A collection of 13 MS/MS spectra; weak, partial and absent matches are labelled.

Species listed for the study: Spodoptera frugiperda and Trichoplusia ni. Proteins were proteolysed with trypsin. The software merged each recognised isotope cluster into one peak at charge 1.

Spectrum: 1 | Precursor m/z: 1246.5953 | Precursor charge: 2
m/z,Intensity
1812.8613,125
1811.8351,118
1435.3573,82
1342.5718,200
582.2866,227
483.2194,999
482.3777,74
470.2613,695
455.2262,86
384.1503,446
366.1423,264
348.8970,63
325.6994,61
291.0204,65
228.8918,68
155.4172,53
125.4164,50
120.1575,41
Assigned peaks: {"366.1423": "b4-18", "384.1503": "b4", "455.2262": "a5", "470.2613": "y4", "483.2194": "b5", "582.2866": "b6", "1811.8351": "y16"}
ID: GN[Ammonia-loss]TQVVVPFLTESYSSSQDPPEK
ID confidence: very weak
Alternatives: GNTQ[Ammonia-loss]VVVPFLTESYSSSQDPPEK, very weak
Too few site-determining ions to place the modification firmly.

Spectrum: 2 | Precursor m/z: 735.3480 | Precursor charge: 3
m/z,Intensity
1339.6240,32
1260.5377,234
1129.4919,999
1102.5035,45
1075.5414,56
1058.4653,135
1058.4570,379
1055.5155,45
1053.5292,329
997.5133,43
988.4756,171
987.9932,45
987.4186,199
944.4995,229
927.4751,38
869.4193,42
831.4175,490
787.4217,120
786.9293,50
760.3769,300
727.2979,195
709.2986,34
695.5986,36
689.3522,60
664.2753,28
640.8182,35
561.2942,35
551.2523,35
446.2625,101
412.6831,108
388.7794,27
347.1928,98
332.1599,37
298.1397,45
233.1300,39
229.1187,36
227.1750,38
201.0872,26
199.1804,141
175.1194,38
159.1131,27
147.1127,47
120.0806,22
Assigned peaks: {"147.1127": "y1", "201.0872": "internal EA", "332.1599": "internal PYA", "347.1928": "y3", "412.6831": "b8(2+)", "446.2625": "y4", "561.2942": "y5", "689.3522": "y6", "709.2986": "b7-18", "727.2979": "b7", "760.3769": "y7", "831.4175": "y8", "927.4751": "y9-17", "944.4995": "y9", "987.4186": "b9", "1058.4570": "b10", "1058.4653": "y20-17(2+)", "1075.5414": "y10", "1129.4919": "b11", "1260.5377": "b12"}
ID: AD[Dehydrated]RDEASPYAAMLAAQDVAEK
ID confidence: very weak
Alternatives: ADRD[Dehydrated]EASPYAAMLAAQDVAEK, very weak; ADRDE[Dehydrated]ASPYAAMLAAQDVAEK, very weak; ADRDEAS[Dehydrated]PYAAMLAAQDVAEK, very weak
Too few site-determining ions to place the modification firmly.

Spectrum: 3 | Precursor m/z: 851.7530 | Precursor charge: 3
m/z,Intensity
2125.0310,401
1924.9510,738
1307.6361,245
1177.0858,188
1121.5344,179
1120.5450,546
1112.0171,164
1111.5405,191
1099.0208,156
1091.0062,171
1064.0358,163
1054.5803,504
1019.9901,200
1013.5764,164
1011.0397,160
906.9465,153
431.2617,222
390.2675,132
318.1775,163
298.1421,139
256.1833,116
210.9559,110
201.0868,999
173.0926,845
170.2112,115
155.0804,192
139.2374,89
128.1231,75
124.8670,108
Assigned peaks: {"173.0926": "a2", "201.0868": "b2", "318.1775": "y3", "431.2617": "y4", "1013.5764": "y9", "1111.5405": "y20-18(2+)", "1120.5450": "y20(2+)", "1177.0858": "y21(2+)", "1924.9510": "y17"}
ID: AELDSLLTDETLSNC[Carbamidomethyl]PVLILGNK, carrying a calcium ion in place of two protons (+37.947 Da) at an undetermined site
ID confidence: weak

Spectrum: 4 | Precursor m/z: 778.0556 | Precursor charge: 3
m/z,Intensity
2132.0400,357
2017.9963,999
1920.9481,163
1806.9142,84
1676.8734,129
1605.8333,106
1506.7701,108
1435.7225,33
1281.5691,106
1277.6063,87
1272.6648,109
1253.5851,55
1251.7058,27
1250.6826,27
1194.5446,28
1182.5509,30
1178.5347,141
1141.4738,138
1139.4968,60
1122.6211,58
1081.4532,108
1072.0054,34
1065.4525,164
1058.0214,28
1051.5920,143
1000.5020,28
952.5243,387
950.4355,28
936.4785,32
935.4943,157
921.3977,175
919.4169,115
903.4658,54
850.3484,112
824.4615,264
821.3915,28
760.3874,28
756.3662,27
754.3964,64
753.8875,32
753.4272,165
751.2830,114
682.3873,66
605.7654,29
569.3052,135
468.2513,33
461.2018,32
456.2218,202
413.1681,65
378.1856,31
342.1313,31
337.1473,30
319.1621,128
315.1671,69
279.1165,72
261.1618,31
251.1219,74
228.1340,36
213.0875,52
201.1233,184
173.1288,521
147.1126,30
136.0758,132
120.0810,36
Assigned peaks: no ion series assigned
ID: not identified

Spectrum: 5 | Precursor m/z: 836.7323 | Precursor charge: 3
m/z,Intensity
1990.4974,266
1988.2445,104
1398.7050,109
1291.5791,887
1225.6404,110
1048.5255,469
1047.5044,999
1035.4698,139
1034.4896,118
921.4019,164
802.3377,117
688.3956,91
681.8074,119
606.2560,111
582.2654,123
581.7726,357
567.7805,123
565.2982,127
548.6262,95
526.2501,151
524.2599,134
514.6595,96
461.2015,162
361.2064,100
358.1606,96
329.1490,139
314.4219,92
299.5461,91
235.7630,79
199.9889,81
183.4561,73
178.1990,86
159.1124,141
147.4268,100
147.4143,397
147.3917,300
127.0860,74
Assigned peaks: {"159.1124": "a2", "329.1490": "internal QEA", "361.2064": "y3", "461.2015": "b8(2+)", "524.2599": "y10(2+)", "565.2982": "y5", "581.7726": "b10(2+)", "681.8074": "b12(2+)", "921.4019": "b8", "1034.4896": "b9", "1047.5044": "y10", "1291.5791": "b11"}
ID: SVEMHHEALQEAVPGDNVGFN[Deamidated]VK
ID confidence: moderate

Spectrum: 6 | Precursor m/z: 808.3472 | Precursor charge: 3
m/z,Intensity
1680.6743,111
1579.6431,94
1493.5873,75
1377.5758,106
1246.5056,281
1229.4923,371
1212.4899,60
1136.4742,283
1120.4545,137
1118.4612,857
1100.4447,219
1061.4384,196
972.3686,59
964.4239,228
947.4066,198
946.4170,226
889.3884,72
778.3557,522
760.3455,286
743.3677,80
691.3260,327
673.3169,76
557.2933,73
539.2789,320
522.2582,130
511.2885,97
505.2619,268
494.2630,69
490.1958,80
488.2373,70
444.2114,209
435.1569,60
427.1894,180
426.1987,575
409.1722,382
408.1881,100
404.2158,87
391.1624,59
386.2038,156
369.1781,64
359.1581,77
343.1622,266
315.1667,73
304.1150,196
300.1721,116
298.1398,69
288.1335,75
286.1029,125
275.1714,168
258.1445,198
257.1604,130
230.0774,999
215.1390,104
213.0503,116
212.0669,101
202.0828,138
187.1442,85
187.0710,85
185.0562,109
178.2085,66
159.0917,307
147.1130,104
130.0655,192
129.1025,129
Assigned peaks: no ion series assigned
ID: unknown

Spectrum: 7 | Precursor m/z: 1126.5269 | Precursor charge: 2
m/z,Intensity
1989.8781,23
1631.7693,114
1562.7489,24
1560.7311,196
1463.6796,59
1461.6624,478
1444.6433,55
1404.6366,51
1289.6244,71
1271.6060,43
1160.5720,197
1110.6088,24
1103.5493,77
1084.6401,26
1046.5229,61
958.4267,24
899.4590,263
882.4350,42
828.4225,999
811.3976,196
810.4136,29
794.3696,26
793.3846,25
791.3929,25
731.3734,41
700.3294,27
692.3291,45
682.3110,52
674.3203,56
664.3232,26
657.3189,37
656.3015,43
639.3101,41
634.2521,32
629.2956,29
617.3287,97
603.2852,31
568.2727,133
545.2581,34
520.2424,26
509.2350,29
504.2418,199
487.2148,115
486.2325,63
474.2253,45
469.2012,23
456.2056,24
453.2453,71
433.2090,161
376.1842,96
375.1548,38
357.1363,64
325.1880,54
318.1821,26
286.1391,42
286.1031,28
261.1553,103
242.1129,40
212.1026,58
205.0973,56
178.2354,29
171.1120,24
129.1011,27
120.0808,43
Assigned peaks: {"120.0808": "imm(F)", "129.1011": "y1-18", "171.1120": "internal GL", "205.0973": "b2", "212.1026": "internal PN", "261.1553": "y2", "286.1391": "internal GLD", "318.1821": "b3", "325.1880": "internal PNI", "375.1548": "internal DSTA", "376.1842": "y3", "433.2090": "b4", "453.2453": "internal PNIQ", "486.2325": "y4-18", "487.2148": "y4-17", "504.2418": "y4", "520.2424": "b5", "568.2727": "internal PNIQN[Deamidated]", "617.3287": "y5", "674.3203": "b7-18", "692.3291": "b7", "731.3734": "y6", "791.3929": "b8", "811.3976": "y7-17", "828.4225": "y7", "882.4350": "y8-17", "899.4590": "y8", "1046.5229": "y9", "1103.5493": "y10", "1160.5720": "y11", "1271.6060": "y12-18", "1289.6244": "y12", "1404.6366": "y13", "1444.6433": "y14-17", "1461.6624": "y14", "1560.7311": "y15", "1631.7693": "y16"}
ID: FGLDSTAVGDEGGFAPNIQN[Deamidated]NK
ID confidence: strong
Alternatives: FGLDSTAVGDEGGFAPNIQNN[Deamidated]K, very weak
Too few site-determining ions to place the modification firmly.
Formula: C97H146N26O36

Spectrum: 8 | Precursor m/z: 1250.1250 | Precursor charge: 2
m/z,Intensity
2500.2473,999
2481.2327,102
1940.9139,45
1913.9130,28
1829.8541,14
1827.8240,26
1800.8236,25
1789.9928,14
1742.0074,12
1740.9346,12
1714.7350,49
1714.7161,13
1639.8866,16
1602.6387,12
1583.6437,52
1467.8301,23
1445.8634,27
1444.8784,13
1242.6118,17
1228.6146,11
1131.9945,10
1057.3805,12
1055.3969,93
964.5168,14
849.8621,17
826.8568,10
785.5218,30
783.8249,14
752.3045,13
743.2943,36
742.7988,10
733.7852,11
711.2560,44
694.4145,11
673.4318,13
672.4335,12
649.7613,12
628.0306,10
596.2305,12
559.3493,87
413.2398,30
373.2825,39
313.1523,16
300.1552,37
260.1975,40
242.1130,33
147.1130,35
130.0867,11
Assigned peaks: {"130.0867": "y1-17", "147.1130": "y1", "242.1130": "b3-18", "260.1975": "y2", "300.1552": "internal IGE", "313.1523": "b4-18", "373.2825": "y3", "413.2398": "internal LIGE", "559.3493": "y5", "596.2305": "b6", "672.4335": "y6", "694.4145": "y13(2+)", "711.2560": "b7", "785.5218": "y7", "1055.3969": "b11", "1444.8784": "y14", "1583.6437": "b17-18", "1714.7350": "b18", "1827.8240": "b19", "1940.9139": "b20"}
ID: ASTAQDDATGDGTTSTVLLIGELLK with a sodium ion in place of a proton (+21.982 Da); the site is not settled
ID confidence: weak

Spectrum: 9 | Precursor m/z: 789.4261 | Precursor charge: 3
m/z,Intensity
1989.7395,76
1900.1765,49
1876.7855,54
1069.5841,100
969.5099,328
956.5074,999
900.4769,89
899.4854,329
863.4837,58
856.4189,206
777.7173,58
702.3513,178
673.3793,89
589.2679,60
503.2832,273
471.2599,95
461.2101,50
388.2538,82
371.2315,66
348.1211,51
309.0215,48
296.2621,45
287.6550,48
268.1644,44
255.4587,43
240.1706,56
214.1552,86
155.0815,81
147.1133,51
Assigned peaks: {"147.1133": "y1", "155.0815": "internal PG", "214.1552": "a2", "268.1644": "internal LPG", "348.1211": "internal AEM[Oxidation]", "371.2315": "y3-17", "388.2538": "y3", "461.2101": "internal IAEM[Oxidation]", "503.2832": "y4", "589.2679": "b5", "702.3513": "b6", "856.4189": "b8", "899.4854": "y8", "956.5074": "y9", "969.5099": "b9", "1069.5841": "y10"}
ID: QIAEM[Oxidation]LPGILSQLGPEGLN[Deamidated]QLK
ID confidence: very strong
Formula: C104H176N26O34S

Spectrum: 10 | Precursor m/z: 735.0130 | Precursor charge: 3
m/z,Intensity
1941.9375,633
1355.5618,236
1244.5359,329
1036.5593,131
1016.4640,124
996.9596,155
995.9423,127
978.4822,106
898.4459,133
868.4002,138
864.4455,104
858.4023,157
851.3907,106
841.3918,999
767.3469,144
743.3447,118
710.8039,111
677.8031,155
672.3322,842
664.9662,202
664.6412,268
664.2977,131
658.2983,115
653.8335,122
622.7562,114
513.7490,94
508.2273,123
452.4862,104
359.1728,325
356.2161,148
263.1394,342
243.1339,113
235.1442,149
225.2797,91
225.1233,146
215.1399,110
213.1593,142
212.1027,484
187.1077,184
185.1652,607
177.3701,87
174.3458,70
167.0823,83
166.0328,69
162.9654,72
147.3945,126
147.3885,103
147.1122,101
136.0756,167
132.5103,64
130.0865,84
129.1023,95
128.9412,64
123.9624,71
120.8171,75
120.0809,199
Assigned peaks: {"120.0809": "imm(F)", "129.1023": "y1-18", "130.0865": "y1-17", "147.1122": "y1", "185.1652": "a2", "187.1077": "y2-17", "213.1593": "b2", "359.1728": "internal PNF", "508.2273": "y10(2+)", "622.7562": "y13(2+)", "664.2977": "y19(3+)", "677.8031": "y14-18(2+)", "743.3447": "y15(2+)", "767.3469": "y8", "868.4002": "y9", "995.9423": "y19(2+)", "1244.5359": "y13", "1355.5618": "y14-17"}
ID: VIPNFM[Oxidation]LQGGDFTN[Ammonia-loss]HNGTGGK
ID confidence: very weak
Alternatives: VIPNFM[Oxidation]LQGGDFTNHN[Ammonia-loss]GTGGK, very weak
Too few site-determining ions to place the modification firmly.

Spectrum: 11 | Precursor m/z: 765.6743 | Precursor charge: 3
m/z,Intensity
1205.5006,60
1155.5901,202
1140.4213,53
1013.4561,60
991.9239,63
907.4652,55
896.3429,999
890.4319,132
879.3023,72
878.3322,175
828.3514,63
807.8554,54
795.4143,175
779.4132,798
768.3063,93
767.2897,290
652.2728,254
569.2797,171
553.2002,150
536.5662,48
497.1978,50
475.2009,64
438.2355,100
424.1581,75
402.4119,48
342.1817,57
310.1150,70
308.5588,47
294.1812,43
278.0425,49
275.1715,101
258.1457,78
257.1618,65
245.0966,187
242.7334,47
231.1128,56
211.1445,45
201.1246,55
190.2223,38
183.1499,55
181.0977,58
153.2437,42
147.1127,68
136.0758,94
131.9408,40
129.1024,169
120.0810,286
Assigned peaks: {"120.0810": "imm(F)", "129.1024": "y1-18", "136.0758": "imm(Y)", "147.1127": "y1", "183.1499": "internal PL-28", "211.1445": "internal PL", "245.0966": "internal PM[Oxidation]", "257.1618": "y2-18", "258.1457": "y2-17", "275.1715": "y2", "310.1150": "b3", "424.1581": "b4", "438.2355": "y3", "497.1978": "b9(2+)", "553.2002": "b5", "569.2797": "y4", "652.2728": "b6", "767.2897": "b7", "779.4132": "y6", "878.3322": "b8-18", "879.3023": "b8-17", "896.3429": "b8", "907.4652": "y7", "1140.4213": "b10", "1155.5901": "y9"}
ID: N[Deamidated]GHNEVDEPM[Oxidation]FTQPLMYQK
ID confidence: strong
Formula: C99H147N25O34S2

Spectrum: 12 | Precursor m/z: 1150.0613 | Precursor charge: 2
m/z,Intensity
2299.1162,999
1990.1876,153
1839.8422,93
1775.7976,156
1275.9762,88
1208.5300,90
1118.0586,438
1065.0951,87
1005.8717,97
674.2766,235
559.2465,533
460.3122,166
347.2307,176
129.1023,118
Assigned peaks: {"129.1023": "y1-18", "347.2307": "y3", "460.3122": "y4", "559.2465": "b5", "674.2766": "b6", "1118.0586": "prec-64(2+)", "1839.8422": "b16", "2299.1162": "prec"}
ID: TREGN[Deamidated]DLYQEM[Oxidation]IESGVISLK
ID confidence: weak

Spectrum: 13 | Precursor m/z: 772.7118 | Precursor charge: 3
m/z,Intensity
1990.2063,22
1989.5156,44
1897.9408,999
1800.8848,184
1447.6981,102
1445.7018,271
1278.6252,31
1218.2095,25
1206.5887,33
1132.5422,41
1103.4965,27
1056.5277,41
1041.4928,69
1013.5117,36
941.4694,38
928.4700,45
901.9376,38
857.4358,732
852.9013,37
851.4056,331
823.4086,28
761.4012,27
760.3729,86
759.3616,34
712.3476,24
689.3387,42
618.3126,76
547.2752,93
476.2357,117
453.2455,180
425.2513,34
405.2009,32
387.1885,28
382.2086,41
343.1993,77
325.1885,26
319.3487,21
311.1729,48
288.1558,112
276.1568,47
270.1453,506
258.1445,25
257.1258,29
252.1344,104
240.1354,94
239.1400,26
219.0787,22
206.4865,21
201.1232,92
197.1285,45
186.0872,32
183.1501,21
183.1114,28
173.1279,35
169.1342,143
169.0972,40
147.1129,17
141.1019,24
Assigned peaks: no ion series assigned
ID: no reliable match